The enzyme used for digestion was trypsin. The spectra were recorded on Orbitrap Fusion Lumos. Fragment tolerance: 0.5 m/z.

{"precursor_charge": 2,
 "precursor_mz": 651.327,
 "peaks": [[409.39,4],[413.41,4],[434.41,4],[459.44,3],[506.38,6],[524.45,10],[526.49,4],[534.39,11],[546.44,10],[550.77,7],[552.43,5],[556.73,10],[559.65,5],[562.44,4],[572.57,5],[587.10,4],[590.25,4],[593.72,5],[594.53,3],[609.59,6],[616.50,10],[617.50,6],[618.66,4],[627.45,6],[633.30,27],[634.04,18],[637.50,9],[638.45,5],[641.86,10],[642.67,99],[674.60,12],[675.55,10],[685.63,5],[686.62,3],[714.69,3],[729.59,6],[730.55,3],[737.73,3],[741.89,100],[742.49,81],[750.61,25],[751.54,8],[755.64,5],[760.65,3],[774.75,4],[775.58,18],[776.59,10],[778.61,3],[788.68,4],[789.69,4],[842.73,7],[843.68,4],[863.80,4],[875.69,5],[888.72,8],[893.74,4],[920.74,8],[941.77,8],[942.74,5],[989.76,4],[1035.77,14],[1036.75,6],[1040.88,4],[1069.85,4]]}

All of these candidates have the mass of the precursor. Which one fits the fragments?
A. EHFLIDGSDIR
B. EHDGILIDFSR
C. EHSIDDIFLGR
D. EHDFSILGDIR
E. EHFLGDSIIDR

B
b and y ions matched in the spectrum: 5 for A, 12 for B, 2 for C, 7 for D and 5 for E.

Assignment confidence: 0.99
Fragment assignments:
mz,ion
409.39,y3
506.38,y4-H2O
524.45,y4
534.39,b5-H2O
552.43,b5
637.50,y5
642.67,parent-H2O++
750.61,y6
751.54,y6 M+1
760.65,b7-H2O
778.61,b7
875.69,b8-H2O
893.74,b8
920.74,y8
1035.77,y9
1036.75,y9 M+1